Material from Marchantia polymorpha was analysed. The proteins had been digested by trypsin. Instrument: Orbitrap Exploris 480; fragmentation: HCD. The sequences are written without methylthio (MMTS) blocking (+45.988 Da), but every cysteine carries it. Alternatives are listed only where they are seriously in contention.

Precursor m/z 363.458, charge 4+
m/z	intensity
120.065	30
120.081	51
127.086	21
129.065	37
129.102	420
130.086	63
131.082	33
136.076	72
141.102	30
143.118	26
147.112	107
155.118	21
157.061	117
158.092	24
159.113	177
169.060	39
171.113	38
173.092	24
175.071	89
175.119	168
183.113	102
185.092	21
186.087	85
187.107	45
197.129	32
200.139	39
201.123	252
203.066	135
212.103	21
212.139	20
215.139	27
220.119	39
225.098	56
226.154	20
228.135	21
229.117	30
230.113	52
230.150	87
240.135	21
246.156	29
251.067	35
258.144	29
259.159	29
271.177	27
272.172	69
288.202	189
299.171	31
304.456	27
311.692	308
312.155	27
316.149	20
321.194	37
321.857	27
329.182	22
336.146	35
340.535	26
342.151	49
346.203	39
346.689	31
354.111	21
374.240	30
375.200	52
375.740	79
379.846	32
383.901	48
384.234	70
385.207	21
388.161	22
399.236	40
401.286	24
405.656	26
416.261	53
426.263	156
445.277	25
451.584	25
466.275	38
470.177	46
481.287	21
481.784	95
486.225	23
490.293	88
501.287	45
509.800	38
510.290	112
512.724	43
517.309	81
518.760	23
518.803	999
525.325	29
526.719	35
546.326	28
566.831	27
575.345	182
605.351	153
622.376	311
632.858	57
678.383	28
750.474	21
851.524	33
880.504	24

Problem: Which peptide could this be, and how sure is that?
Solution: {"VSDIGQTKPPRPR": "99%"}

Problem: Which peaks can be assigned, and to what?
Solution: {"int IG-CO": 143.118, "y1-NH3": 158.092, "a2": 159.113, "int IG": 171.113, "int SD-CO": 175.071, "y1": 175.119, "int GQ": 186.087, "b2": 187.107, "int DI-CO": 201.123, "int SD": 203.066, "int QT-H2O": 212.103, "int TK-H2O": 212.139, "int KP": 226.154, "int DI": 229.117, "int QT": 230.113, "int TK": 230.150, "y2": 272.172, "int IGQ": 299.171, "y5^2": 311.692, "int SDI": 316.149, "y9^3": 346.203, "y6^2": 375.740, "y10^3": 383.901, "y7^2": 426.263, "y8-H2O^2": 481.287, "y8-NH3^2": 481.784, "y8^2": 490.293, "y9-H2O^2": 509.800, "y9-NH3^2": 510.290, "y9^2": 518.803, "y4": 525.325, "y10-NH3^2": 566.831, "y10^2": 575.345, "y5-NH3": 605.351, "y5": 622.376, "y11^2": 632.858, "y6": 750.474, "y7": 851.524}